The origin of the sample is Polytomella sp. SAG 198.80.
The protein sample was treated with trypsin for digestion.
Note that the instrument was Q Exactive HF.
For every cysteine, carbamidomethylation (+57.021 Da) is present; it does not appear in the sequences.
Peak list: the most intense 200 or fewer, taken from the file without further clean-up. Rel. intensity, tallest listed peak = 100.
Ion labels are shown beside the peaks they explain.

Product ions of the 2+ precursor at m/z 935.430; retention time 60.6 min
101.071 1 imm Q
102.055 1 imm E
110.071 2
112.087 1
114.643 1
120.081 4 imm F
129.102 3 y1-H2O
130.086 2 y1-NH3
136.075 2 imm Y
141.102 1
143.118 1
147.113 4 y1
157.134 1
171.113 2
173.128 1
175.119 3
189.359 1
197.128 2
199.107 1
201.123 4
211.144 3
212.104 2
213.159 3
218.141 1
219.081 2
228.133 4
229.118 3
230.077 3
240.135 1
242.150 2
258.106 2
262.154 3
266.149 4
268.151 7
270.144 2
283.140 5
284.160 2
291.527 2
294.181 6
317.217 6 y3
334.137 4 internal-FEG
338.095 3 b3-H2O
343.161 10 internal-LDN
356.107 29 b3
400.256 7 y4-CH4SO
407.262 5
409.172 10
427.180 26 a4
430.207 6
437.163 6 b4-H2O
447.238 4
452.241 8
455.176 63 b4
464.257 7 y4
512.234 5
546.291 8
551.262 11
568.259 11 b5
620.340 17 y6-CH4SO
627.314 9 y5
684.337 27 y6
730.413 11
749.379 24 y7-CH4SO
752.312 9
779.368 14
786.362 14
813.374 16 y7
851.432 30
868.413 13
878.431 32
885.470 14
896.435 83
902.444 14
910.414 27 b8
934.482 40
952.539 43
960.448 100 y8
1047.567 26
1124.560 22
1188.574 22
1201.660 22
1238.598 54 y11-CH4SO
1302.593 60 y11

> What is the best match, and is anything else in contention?
[-17.0265]-QDEVLDNIFEGYM[+15.9949]AVK
ID confidence: high, 99%
Could also be: none found

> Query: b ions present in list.
b3, b4, b5 and b8.

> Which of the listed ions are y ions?
y1, y3, y4, y5, y6, y7, y8 and y11.

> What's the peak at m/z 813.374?
The ion at m/z 813.374 is y7, corresponding to the last 7 residues (EGYMAVK), charge 1+.